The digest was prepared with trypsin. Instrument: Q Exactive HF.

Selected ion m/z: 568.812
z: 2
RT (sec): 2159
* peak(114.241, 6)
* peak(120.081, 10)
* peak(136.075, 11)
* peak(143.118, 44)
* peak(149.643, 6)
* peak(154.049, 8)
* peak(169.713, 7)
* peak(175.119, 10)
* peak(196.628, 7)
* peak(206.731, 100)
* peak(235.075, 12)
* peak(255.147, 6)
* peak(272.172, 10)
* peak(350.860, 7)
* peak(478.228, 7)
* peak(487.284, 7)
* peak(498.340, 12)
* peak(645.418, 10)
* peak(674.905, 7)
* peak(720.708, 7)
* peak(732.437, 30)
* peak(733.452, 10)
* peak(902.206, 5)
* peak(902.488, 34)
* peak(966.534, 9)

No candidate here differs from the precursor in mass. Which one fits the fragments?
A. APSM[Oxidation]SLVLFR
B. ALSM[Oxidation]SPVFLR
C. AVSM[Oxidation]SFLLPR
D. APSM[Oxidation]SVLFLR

Option C: AVSM[Oxidation]SFLLPR.

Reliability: almost certain
Fragment ions: 175.119 y1 | 272.172 y2 | 498.340 y4 | 732.437 y6 | 255.147 y2-NH3 | 143.118 a2 | 120.081 imm(F)